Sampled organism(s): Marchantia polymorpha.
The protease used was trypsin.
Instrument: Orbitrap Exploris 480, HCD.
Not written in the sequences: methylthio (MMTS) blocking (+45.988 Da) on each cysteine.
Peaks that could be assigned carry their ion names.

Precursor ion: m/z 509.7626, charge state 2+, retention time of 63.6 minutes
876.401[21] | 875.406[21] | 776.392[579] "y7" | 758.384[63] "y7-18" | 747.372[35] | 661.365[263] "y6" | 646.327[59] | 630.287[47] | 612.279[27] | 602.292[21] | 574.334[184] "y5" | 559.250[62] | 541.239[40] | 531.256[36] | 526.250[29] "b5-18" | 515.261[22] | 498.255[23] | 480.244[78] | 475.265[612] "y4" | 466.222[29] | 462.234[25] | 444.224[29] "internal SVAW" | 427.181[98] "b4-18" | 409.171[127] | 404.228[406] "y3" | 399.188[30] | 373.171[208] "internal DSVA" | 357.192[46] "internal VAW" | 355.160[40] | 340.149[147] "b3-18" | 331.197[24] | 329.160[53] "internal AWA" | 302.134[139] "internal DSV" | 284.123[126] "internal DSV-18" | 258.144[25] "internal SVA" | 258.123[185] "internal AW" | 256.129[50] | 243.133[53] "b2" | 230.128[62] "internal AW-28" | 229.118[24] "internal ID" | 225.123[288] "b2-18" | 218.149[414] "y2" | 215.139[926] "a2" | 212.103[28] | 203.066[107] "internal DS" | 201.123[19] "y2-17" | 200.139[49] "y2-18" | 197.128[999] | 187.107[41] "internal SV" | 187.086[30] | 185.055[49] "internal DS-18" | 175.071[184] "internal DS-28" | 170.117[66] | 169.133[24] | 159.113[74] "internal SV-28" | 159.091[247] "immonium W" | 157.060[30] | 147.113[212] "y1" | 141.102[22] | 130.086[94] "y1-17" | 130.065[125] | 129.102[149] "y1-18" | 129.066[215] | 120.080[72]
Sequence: EIDSVAWAK
Probability correct: 0.99
Elemental formula: C46H71N11O15
Monoisotopic mass: 1017.5131 Da
Mass error: -2.4 ppm
Share of listed intensity explained: 72%
Bonds covered: 7 of 8
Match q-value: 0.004
Measured neutral mass: 1017.511 Da
Specificity: one end was not made by the enzyme
Order taken from the database: E1-I2